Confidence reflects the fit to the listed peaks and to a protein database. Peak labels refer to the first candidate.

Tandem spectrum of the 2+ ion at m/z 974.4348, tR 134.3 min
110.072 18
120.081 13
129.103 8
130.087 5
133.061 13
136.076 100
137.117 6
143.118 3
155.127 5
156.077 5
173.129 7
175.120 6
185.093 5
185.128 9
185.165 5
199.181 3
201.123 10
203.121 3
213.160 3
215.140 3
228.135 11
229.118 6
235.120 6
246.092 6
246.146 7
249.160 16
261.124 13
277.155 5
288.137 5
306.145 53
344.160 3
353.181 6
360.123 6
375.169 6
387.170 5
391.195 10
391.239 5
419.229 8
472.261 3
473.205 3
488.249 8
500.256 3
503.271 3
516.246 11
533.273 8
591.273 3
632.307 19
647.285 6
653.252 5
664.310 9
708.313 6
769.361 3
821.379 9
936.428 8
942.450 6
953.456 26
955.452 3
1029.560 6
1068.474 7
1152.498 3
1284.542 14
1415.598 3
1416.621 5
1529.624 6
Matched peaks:
| m/z | ion |
|---|---|
| 133.06 | y1 |
| 246.15 | y2 |
| 632.31 | y6 |
| 769.36 | y7 |
| 953.46 | y9 |
| 1068.47 | y10 |
| 1284.54 | y12 |
| 1415.60 | y13 |
| 708.31 | y13++ |
| 1529.62 | y14 |
| 306.15 | b3 |
| 419.23 | b4 |
| 533.27 | b5 |
| 664.31 | b6 |
| 228.14 | y2-H2O |
| 229.12 | y2-NH3 |
| 936.43 | y9-NH3 |
| 288.14 | b3-H2O |
| 516.25 | b5-NH3 |
| 647.29 | b6-NH3 |
| 185.09 | internal PS |
| 185.13 | internal AL |
| 235.12 | internal HP |
| 246.09 | internal NM |
| 249.16 | internal YL-CO |
| 277.16 | internal YL |
| 387.17 | internal PSMA |
| 391.20 | internal YLN |
| 500.26 | internal PSMAL |
| 110.07 | Imm-H |
| 136.08 | Imm-Y |
Best hit: AAYLNMSEDPSHPSMALN
Probability correct: 99%
Lower-ranked matches: none in contention
Modified residues: none | Formula: C82H126N22O29S2 | Precursor mass error: +2.5 ppm | Intensity explained: 69% | Backbone bonds with an ion: 10 of 17 | Source protein: Chromodomain-helicase-DNA-binding protein 4 (CHD4, Q14839) | Location: 1802-1819 | Organism: Homo sapiens | Residues whose order the peaks leave open: A1-Y3, S7-E8, P10-S11, P13-A16

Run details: Organism: Homo sapiens. Conditions of this sample: material: formalin-fixed paraffin-embedded tumor tissue; clinical group: diffuse large B-cell lymphoma; mixed: patient tumor and super-SILAC cell line standard; extract: tryptic peptides, strong anion exchange fractionation. Fragmentation by HCD.